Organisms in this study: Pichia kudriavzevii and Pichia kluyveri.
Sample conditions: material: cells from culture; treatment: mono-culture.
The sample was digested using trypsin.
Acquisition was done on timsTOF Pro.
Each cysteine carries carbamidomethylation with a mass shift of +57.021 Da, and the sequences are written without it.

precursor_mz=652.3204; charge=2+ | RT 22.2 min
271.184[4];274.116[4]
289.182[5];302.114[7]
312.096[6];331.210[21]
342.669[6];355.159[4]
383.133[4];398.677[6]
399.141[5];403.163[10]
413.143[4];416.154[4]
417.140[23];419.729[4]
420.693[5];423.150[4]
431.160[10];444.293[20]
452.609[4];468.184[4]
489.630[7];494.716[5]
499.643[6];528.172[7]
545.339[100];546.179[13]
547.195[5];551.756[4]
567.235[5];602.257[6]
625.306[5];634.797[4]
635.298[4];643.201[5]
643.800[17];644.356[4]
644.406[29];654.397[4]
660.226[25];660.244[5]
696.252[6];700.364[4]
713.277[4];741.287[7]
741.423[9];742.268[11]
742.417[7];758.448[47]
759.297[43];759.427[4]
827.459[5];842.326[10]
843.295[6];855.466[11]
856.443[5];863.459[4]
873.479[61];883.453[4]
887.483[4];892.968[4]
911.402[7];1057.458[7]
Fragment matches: 331.21 is y3+, 444.29 is y4+, 545.34 is y5+, 644.41 is y6+, 758.45 is y7+, 873.48 is y8+, 431.16 is b3+, 546.18 is b4+, 660.23 is b5+, 759.30 is b6+, 741.42 is y7-NH3+, 855.47 is y8-H2O+, 856.44 is y8-NH3+, 413.14 is b3-H2O+, 528.17 is b4-H2O+, 643.20 is b5-NH3+, 741.29 is b6-H2O+, 742.27 is b6-NH3+, 842.33 is b7-H2O+, 403.16 is a3+, 643.80 is precursor-NH3++, 274.12 is internal DW-CO, 302.11 is internal DW, 416.15 is internal WDN, 417.14 is internal DWD
Proposed sequence: (ac)-SDWDNVTIVGR
Estimated confidence: 0.99
Chemical formula: C56H86N16O20 | Calculated monoisotopic mass: 1302.6204 Da | Matched intensity: 73% | Bonds covered: 6 of 10 | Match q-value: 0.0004 | Organism: Pichia kluyveri | Neutral mass: 1302.626 Da